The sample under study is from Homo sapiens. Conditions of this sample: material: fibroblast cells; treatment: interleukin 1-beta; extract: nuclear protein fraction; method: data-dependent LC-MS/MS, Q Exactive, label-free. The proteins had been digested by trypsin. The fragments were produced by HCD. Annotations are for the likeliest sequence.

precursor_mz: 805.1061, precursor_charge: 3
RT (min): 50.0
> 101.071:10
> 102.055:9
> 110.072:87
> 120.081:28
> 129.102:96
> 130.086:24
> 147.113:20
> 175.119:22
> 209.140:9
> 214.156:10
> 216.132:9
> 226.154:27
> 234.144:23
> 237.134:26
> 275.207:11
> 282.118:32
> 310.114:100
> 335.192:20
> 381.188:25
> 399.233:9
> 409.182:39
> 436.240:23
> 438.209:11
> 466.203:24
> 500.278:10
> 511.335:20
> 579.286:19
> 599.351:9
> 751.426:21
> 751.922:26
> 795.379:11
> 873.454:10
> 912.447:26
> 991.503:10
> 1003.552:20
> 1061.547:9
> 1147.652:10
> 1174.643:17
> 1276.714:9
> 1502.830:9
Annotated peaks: y1 +K = 147.113 | y2 +K = 275.207 | y4 +HV = 511.335 | y10 = 1147.652 | y13^2+ +PKE = 751.426 | b3 +N[Deamidated]GH = 310.114 | b4 +V = 409.182 | b5 +G = 466.203 | b6 +I = 579.286 | b9 +SFV = 912.447 | y1-18 = 129.102 | y1-17 = 130.086 | b8-18 = 795.379 | b10-18 = 991.503 | a3 = 282.118 | a4 = 381.188 | a5 = 438.209 | HV-28 internal = 209.140 | PK internal = 226.154 | HV internal = 237.134 | imm. E = 102.055 | imm. H = 110.072 | imm. F = 120.081 | y13^2+ M+1 = 751.922
Interpretation: N[Deamidated]GHVGISFVPKETGEHLVHVKK
Probability correct: 0.90
Chemical formula: C109H173N31O31 | Monoisotopic mass: 2412.2914 Da | Backbone bonds with an ion: 9 of 21 | Protein match: Filamin-A (FLNA, P21333) | Organism: Homo sapiens | Observed mass: 2412.296 Da